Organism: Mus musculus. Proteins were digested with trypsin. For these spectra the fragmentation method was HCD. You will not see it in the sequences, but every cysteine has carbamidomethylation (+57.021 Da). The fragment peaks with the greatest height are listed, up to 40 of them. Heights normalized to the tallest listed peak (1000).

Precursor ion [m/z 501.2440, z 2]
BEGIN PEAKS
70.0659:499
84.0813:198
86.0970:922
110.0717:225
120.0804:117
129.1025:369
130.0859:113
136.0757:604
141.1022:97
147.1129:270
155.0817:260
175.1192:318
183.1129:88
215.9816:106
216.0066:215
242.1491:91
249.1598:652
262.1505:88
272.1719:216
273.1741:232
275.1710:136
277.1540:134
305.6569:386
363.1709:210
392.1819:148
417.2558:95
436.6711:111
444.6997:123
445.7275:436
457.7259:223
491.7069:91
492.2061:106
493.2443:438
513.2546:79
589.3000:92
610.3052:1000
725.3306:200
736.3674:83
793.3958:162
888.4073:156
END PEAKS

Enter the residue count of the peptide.
Number of residues: 8.

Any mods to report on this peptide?
Modifications to report: none.

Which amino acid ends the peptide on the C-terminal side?
Arginine, i.e. R.

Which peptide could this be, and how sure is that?
IYDPNHSR (prob. 0.99)

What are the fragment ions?
175.1192 = y1+; 262.1505 = y2+; 513.2546 = y4+; 610.3052 = y5+; 305.6569 = y5++; 725.3306 = y6+; 363.1709 = y6++; 888.4073 = y7+; 444.6997 = y7++; 277.1540 = b2+; 392.1819 = b3+; 249.1598 = a2+; 70.0659 = immonium P; 86.0970 = immonium L/I; 110.0717 = immonium H; 136.0757 = immonium Y